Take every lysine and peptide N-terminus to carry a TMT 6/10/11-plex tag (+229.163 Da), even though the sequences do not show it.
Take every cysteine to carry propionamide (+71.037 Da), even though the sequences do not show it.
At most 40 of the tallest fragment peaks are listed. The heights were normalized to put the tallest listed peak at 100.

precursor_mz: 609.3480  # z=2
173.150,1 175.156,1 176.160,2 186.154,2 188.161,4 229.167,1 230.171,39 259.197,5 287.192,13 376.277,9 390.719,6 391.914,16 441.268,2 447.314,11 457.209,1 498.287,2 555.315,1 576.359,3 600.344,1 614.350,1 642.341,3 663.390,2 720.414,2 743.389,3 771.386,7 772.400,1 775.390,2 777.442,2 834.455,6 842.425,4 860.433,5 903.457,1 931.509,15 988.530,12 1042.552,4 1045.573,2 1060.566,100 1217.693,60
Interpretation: GPGGGSEAK
Certainty: 99%
Next best: none close
Modified residues: only the fixed ones
Mass error: -0.2 ppm
Matched intensity: 54%
Bond coverage: 8 of 8
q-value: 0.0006
Source protein: Inactive phospholipase C-like protein 1 (Plcl1, Q3USB7)
Order not shown by the fragments: none
Peak identities: 230.171 [cleaved tag], 259.197 [a1+], 287.192 [b1+], 376.277 [y1+], 441.268 [b3+], 447.314 [y2+], 498.287 [b4+], 555.315 [b5+], 576.359 [y3+], 600.344 [precursor-H2O++], 614.350 [a6+], 642.341 [b6+], 663.390 [y4+], 720.414 [y5+], 743.389 [a7+], 771.386 [b7+], 777.442 [y6+], 834.455 [y7+], 842.425 [b8+], 931.509 [y8+], 1217.693 [precursor+]

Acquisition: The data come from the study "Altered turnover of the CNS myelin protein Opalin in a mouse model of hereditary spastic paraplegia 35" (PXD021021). Sample species: Mus musculus. Myelin purified from brain by sucrose gradient; acetone precipitation, DTT reduction, acrylamide alkylation, trypsin digestion, TMTsixplex labelling, OFFGEL fractionation (12 fractions), StageTip desalting; Easy-nLC C18 60 min gradient, Orbitrap Velos HCD top10. Experimental condition: material: brain myelin; mixed conditions: wild type and FA2H knockout at 6, 13 and 17 months. Proteolysis was carried out with trypsin. Source instrument: LTQ Orbitrap Velos. Fragments with a clear isotope pattern were recalculated as singly charged ions.